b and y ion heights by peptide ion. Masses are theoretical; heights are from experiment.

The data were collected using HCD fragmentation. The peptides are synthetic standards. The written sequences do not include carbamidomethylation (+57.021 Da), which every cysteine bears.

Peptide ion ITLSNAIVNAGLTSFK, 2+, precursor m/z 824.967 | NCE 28
147.113 9 y1
215.139 34 b2
294.181 6 y2
328.223 5 b3
381.213 12 y3
415.255 10 b4
482.261 27 y4
595.345 4 y5
600.335 26 b6
652.366 25 y6
661.359 4 y13²⁺
713.419 5 b7
723.404 12 y7
837.446 54 y8
936.515 100 y9
1049.599 68 y10
1120.636 24 y11
1234.679 28 y12
1321.711 33 y13
1434.795 9 y14

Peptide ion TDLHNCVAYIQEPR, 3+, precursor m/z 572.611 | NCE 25
175.119 1 y1
217.082 3 b2
265.140 5 y4²⁺
272.172 23 y2
321.682 12 y5²⁺
371.153 11 b6²⁺
401.214 20 y3
403.214 11 y6²⁺
420.687 16 b7²⁺
438.732 1 y7²⁺
456.206 18 b8²⁺
467.225 1 b4
529.273 100 y4
537.737 12 b9²⁺
581.268 4 b5
594.279 1 b10²⁺
642.357 59 y5
741.298 19 b6
750.375 5 y12²⁺
805.420 68 y6
807.888 1 y13²⁺
840.367 17 b7
876.457 46 y7
911.404 47 b8
1074.467 33 b9
1187.551 3 b10

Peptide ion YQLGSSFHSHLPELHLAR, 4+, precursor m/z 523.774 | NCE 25
292.129 30 b2
305.195 5 y5²⁺
405.213 4 b3
418.243 16 y7²⁺
474.785 2 y8²⁺
515.276 16 y13³⁺
544.286 6 y14³⁺
563.294 41 y15³⁺
586.830 4 y10²⁺
600.988 100 y16³⁺
609.383 2 y5
643.674 1 y17³⁺
655.360 1 y11²⁺
728.894 2 y12²⁺
815.926 2 y14²⁺
835.478 10 y7
844.437 8 y15²⁺